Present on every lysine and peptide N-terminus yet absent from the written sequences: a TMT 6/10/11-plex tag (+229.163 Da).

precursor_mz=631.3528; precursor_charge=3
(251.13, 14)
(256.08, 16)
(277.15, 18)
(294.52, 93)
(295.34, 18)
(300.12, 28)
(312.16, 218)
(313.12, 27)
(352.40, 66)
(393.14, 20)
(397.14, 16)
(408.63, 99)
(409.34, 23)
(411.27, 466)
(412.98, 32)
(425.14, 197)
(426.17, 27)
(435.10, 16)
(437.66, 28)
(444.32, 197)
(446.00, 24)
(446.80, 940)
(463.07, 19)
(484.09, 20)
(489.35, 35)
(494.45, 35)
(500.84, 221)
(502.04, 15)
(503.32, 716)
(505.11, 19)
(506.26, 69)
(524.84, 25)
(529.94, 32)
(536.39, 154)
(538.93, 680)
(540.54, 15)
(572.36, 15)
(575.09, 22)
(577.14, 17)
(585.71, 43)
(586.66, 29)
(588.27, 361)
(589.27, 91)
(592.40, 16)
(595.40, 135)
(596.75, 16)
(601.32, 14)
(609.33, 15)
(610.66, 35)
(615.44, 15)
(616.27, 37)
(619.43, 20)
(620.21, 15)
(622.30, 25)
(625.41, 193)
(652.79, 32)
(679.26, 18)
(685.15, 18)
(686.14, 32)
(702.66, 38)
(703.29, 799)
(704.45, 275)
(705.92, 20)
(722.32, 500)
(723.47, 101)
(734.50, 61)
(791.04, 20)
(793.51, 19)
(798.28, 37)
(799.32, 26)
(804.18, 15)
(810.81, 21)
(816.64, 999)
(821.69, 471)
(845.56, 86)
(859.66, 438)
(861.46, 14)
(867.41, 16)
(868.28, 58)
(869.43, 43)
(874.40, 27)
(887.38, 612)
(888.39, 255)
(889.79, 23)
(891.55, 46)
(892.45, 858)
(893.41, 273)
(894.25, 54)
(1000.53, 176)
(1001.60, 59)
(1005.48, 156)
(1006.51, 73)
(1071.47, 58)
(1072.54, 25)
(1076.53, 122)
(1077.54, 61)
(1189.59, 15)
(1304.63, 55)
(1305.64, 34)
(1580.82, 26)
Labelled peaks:
* 294.52 = y4++
* 312.16 = y2+
* 393.14 = b1+
* 408.63 = y6++
* 411.27 = b5++
* 425.14 = y3+
* 426.17 = y3+ iso1
* 444.32 = y7++
* 446.80 = b6++
* 500.84 = y8++ or y13+++
* 503.32 = b7++
* 506.26 = b2+
* 529.94 = b8-H2O++
* 536.39 = y9++
* 538.93 = b8++
* 585.71 = y10++
* 588.27 = y4+
* 589.27 = y4+ iso1
* 595.40 = b9++
* 625.41 = p-H2O+++
* 652.79 = b10++
* 703.29 = y5+
* 704.45 = y5+ iso1
* 722.32 = b4+
* 723.47 = b4+ iso1
* 734.50 = b11++
* 798.28 = y6-H2O+
* 859.66 = b13++
* 874.40 = b6-H2O+
* 887.38 = y7+
* 888.39 = y7+ iso1
* 892.45 = b6+
* 893.41 = b6+ iso1
* 1000.53 = y8+
* 1001.60 = y8+ iso1
* 1005.48 = b7+
* 1006.51 = b7+ iso1
* 1071.47 = y9+
* 1072.54 = y9+ iso1
* 1076.53 = b8+
* 1077.54 = b8+ iso1
* 1304.63 = b10+
* 1305.64 = b10+ iso1
* 1580.82 = b12+
First choice: YISEVALALDYLHR
Est. probability: 0.99
PTMs: only the fixed ones; Mass error: -2.1 ppm; Bond coverage: 12 of 13; Measured neutral mass: 1891.037 Da

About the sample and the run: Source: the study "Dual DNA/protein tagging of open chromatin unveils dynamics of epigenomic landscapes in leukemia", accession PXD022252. Organism of origin: Homo sapiens. Conditions of this sample: material: nuclear lysate; extract: streptavidin enrichment of biotin-tagged chromatin proteins. Peptides were produced with trypsin as the protease. How were the spectra acquired? On LTQ Orbitrap, using CID. Fragment m/z values are accurate only to about 0.5.